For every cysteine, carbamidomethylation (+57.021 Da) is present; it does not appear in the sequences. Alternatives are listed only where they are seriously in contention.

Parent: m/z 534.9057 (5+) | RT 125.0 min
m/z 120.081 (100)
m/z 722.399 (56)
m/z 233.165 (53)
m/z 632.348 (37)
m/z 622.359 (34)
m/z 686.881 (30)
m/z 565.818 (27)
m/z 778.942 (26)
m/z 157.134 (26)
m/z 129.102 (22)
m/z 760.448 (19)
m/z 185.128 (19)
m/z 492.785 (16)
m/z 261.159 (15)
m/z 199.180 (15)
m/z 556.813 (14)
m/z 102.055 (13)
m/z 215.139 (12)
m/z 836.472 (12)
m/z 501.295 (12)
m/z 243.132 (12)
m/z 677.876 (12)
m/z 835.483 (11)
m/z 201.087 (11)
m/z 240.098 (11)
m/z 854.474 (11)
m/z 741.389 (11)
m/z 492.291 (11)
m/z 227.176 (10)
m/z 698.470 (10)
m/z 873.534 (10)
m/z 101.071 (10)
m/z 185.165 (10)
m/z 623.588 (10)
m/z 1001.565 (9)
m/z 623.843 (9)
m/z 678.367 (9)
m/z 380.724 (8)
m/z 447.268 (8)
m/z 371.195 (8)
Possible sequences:
  FLEQQNKILLAELEQLKGQGKSR	secure, 99%
Error: +2.1 ppm
Share of listed intensity explained: 85%
Backbone bonds with an ion: 12 of 22
Species: Homo sapiens
Fragment annotation:
m/z 120.081 (100) F immonium
m/z 722.399 (56) y13++
m/z 233.165 (53) a2
m/z 632.348 (37) y6
m/z 622.359 (34) y11++
m/z 686.881 (30) y12++
m/z 565.818 (27) y10++
m/z 778.942 (26) y14++
m/z 157.134 (26) int. LA-CO
m/z 129.102 (22) ?
m/z 760.448 (19) y7
m/z 185.128 (19) int. LA
m/z 492.785 (16) y9-NH3++
m/z 261.159 (15) b2
m/z 199.180 (15) int. IL-CO
m/z 556.813 (14) y10-H2O++
m/z 102.055 (13) E immonium
m/z 215.139 (12) int. LE-CO
m/z 836.472 (12) ?
m/z 501.295 (12) y9++
m/z 243.132 (12) int. LE
m/z 677.876 (12) y12-H2O++
m/z 835.483 (11) y15++
m/z 201.087 (11) int. AE
m/z 240.098 (11) ?
m/z 854.474 (11) ?
m/z 741.389 (11) ?
m/z 492.291 (11) y9-H2O++
m/z 227.176 (10) int. IL
m/z 698.470 (10) ?
m/z 873.534 (10) y8
m/z 101.071 (10) Q immonium
m/z 185.165 (10) ?
m/z 623.588 (10) ?
m/z 1001.565 (9) ?
m/z 623.843 (9) ?
m/z 678.367 (9) y12-NH3++
m/z 380.724 (8) y7++
m/z 447.268 (8) y4
m/z 371.195 (8) int. LEQ

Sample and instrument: Sample origin: Homo sapiens. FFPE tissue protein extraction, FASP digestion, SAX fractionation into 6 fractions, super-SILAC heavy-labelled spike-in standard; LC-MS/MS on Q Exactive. Sample details: material: prostate tissue, FFPE radical prostatectomy; extract: whole cell protein extract, FASP digest; method: super-SILAC spike-in, SAX fractionation, Q Exactive. Proteolytic enzyme: trypsin. Peptide fragmentation: HCD.